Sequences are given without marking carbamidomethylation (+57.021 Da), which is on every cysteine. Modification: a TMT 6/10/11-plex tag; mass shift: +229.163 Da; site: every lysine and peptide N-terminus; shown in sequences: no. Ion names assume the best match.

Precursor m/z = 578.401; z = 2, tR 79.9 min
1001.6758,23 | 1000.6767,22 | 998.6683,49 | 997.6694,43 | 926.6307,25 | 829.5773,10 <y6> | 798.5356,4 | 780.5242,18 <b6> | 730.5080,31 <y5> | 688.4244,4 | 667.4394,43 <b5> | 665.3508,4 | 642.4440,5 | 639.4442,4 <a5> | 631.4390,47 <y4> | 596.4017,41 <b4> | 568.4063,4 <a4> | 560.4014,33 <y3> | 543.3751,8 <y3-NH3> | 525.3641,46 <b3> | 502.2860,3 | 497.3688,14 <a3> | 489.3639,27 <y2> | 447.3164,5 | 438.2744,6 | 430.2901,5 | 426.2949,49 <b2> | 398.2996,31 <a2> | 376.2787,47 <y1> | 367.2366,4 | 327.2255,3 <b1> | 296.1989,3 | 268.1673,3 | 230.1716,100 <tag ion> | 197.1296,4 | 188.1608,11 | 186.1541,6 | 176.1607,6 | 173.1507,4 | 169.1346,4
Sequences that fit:
#1 PVVAAIK, near certain
Formula: C49[13C]8H100N10[15N]2O12; Calculated monoisotopic mass: 1154.7793 Da; Share of listed intensity explained: 69%; Neutral mass: 1154.787 Da; Residues the ladder does not order: none

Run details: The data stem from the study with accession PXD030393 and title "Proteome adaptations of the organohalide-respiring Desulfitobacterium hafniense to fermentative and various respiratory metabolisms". Sampled organism(s): Desulfitobacterium hafniense DCB-2. Sample details: strain: DCB-2; material: cells; extract: OFF-Gel peptide fraction; fraction: 12. Peptides were produced with trypsin as the protease. Setup: Orbitrap Fusion Lumos, HCD.